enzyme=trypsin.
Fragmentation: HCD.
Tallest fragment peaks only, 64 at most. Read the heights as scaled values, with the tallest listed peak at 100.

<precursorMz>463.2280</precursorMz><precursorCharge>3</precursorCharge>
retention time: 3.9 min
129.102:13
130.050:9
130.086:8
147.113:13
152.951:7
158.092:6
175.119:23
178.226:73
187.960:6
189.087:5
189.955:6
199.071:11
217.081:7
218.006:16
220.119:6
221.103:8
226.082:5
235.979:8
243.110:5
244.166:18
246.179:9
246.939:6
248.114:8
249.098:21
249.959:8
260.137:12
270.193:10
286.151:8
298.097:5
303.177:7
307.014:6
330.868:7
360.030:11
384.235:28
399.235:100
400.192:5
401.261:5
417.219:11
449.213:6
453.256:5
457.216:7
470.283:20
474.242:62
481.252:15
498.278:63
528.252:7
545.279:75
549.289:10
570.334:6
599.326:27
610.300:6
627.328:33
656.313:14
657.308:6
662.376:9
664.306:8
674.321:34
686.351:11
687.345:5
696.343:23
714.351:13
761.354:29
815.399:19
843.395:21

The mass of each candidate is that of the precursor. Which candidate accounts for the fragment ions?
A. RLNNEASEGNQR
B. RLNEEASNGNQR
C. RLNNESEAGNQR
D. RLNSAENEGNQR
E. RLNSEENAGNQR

Answer C: RLNNESEAGNQR.

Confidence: 99%
Annotation: 175.119 -> y_1, 303.177 -> y_2, 417.219 -> y_3, 474.242 -> y_4, 545.279 -> y_5, 674.321 -> y_6, 761.354 -> y_7, 270.193 -> b_2, 384.235 -> b_3, 498.278 -> b_4, 714.351 -> b_6, 843.395 -> b_7, 158.092 -> y_1-17, 286.151 -> y_2-17, 400.192 -> y_3-17, 528.252 -> y_5-17, 656.313 -> y_6-18, 481.252 -> b_4-17, 610.300 -> b_5-17, 696.343 -> b_6-18, 470.283 -> a_4, 815.399 -> a_7, 189.087 -> internal ES-28, 199.071 -> internal ES-18, 217.081 -> internal ES, 243.110 -> internal NQ